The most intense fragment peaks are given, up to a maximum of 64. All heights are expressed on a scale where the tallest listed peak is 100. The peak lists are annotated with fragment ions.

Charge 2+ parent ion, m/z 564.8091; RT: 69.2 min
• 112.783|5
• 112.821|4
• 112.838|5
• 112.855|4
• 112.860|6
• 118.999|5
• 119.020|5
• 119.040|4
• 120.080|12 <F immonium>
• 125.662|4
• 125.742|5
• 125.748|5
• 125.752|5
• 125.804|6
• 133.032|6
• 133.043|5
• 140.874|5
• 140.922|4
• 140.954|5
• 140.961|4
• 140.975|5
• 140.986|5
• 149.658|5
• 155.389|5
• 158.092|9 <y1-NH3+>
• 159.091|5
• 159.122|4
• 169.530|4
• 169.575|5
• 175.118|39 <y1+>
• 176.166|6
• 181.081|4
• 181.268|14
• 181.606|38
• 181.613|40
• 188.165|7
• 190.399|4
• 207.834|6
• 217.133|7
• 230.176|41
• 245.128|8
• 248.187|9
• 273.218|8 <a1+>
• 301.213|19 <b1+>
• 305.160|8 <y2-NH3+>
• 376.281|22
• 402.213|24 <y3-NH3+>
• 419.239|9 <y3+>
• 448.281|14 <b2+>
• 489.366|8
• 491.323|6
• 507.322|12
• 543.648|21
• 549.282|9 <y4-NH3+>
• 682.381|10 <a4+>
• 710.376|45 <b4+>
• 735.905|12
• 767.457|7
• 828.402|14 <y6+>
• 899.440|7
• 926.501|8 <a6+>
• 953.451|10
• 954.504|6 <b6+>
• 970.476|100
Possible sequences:
- (tmt)-AFDFPFR, fair, 65%
- other, speculative, 35%
Precursor neutral mass: 1127.604 Da

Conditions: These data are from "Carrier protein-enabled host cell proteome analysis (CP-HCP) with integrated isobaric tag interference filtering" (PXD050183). The sample comes from Escherichia coli. Digested with trypsin. The spectra come from Orbitrap Fusion, and fragmentation was by HCD.